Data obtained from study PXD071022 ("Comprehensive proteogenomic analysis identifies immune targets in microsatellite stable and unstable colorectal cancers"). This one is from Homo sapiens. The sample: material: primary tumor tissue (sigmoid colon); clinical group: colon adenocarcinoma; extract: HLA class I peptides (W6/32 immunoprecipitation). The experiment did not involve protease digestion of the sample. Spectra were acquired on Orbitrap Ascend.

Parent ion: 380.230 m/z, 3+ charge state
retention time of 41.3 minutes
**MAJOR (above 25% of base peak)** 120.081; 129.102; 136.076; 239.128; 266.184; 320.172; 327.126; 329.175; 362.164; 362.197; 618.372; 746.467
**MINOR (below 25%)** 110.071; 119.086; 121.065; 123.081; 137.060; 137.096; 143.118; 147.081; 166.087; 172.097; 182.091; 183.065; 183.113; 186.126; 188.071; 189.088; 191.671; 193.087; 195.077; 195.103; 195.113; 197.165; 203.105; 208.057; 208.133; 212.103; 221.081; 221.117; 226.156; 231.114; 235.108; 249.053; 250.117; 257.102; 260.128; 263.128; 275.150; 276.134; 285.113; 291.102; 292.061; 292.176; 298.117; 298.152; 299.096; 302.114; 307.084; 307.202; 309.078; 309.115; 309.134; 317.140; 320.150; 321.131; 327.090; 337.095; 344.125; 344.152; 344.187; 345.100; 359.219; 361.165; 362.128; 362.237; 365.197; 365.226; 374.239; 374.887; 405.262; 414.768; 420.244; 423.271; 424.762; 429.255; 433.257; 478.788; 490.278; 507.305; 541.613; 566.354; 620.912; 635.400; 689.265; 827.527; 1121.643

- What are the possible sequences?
  RYLGKKVQF - near certain

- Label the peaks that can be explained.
    120.081 immonium F
  320.172 b2
  618.372 b5
  136.076 immonium Y
  746.467 b6
  166.087 y1
  292.176 a2
  827.527 b7-H2O
  423.271 b7++
  433.257 b3
  490.278 b4
  405.262 a3
  478.788 b8-NH3++
  365.226 b6-NH3++
  276.134 y2-H2O

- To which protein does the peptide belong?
  RNA polymerase II elongation factor ELL (ELL, P55199), residues 154 to 162.

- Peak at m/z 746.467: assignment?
  Assignment for m/z 746.467: b6, i.e. the first 6 residues (RYLGKK), charge 1+.

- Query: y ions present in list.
  y1.

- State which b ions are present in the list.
  b2, b3, b4, b5, b6 and b7.